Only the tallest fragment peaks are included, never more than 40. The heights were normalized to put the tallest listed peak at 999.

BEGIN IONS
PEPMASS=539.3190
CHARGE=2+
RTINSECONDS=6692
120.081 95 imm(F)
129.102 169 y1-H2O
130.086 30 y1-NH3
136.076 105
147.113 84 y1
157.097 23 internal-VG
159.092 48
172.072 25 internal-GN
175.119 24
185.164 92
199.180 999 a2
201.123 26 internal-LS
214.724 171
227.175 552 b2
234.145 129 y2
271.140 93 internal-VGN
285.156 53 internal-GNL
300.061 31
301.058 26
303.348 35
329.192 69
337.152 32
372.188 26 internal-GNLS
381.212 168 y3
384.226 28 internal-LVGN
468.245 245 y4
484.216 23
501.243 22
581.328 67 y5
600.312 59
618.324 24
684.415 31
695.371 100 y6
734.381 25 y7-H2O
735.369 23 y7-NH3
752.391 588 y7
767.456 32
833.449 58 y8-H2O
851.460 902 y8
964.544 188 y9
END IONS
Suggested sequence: ILVGNLSFSK
P(correct): 99%
Modifications: none | Calculated monoisotopic mass: 1076.6230 Da | Mass error: +0.4 ppm | Matched intensity: 85% | Backbone bonds with an ion: 9 of 9 | Source protein: Periplasmic nitrate reductase, NapH subunit (NAMH_0554, B9L8L2) | Location: 34-43 | Order not shown by the fragments: none

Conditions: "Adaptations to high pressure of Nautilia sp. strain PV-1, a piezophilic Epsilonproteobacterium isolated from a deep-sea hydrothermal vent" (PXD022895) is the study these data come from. Sample source (organism): Nautilia sp. PV-1. The digestion used trypsin. The peptides were measured on Q Exactive HF.